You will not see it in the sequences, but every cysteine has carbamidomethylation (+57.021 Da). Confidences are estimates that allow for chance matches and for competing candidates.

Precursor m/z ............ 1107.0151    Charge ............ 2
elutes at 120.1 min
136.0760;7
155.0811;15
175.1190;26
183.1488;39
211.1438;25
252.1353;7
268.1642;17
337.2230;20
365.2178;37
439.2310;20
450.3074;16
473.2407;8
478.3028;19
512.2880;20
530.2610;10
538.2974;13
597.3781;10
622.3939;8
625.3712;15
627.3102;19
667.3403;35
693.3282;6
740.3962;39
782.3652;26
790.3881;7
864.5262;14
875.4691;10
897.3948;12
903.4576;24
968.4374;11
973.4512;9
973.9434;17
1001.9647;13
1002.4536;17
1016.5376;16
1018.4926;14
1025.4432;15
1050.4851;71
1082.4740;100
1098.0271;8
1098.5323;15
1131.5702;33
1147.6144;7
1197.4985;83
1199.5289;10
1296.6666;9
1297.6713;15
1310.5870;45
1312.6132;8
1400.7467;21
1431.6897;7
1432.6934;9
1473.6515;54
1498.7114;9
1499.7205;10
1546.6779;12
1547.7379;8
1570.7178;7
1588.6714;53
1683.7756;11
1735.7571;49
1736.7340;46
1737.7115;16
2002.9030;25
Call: LPGPIFDYIDGGADDEVTYR - 90%
Modifications: none | Calculated monoisotopic mass: 2212.0324 Da | Intensity explained: 80% | Backbone bonds with an ion: 18 of 19 | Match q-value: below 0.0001 | Neutral mass: 2212.016 Da
Fragment annotation:
136.0760;7 [immonium Y]
155.0811;15 [internal PG]
175.1190;26 [y(1)]
183.1488;39 [a(2)]
211.1438;25 [b(2)]
252.1353;7 [internal PGP]
268.1642;17 [b(3)]
337.2230;20 [a(4)]
365.2178;37 [b(4)]
439.2310;20 [y(3)]
450.3074;16 [a(5)]
473.2407;8 [internal PIFD]
478.3028;19 [b(5)]
512.2880;20 [internal PGPIF]
530.2610;10 [?]
538.2974;13 [y(4)]
597.3781;10 [a(6)]
622.3939;8 [?]
625.3712;15 [b(6)]
627.3102;19 [internal PGPIFD]
667.3403;35 [y(5)]
693.3282;6 [?]
740.3962;39 [b(7)]
782.3652;26 [y(6)]
790.3881;7 [?]
864.5262;14 [?]
875.4691;10 [a(8)]
897.3948;12 [y(7)]
903.4576;24 [b(8)]
968.4374;11 [y(8)]
973.4512;9 [y(17)++]
973.9434;17 [?]
1001.9647;13 [y(18)++]
1002.4536;17 [?]
1016.5376;16 [b(9)]
1018.4926;14 [?]
1025.4432;15 [y(9)]
1050.4851;71 [y(19)++]
1082.4740;100 [y(10)]
1098.0271;8 [p-H2O++]
1098.5323;15 [p-H2O++ isotope]
1131.5702;33 [b(10)]
1147.6144;7 [?]
1197.4985;83 [y(11)]
1199.5289;10 [?]
1296.6666;9 [?]
1297.6713;15 [?]
1310.5870;45 [y(12)]
1312.6132;8 [?]
1400.7467;21 [?]
1431.6897;7 [b(14)]
1432.6934;9 [b(14) isotope]
1473.6515;54 [y(13)]
1498.7114;9 [?]
1499.7205;10 [?]
1546.6779;12 [?]
1547.7379;8 [?]
1570.7178;7 [?]
1588.6714;53 [y(14)]
1683.7756;11 [?]
1735.7571;49 [y(15)]
1736.7340;46 [?]
1737.7115;16 [?]
2002.9030;25 [y(18)]

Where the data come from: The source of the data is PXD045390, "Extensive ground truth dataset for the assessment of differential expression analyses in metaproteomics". The enzyme used for digestion was trypsin. MS/MS on Orbitrap Exploris 480, fragmentation by HCD.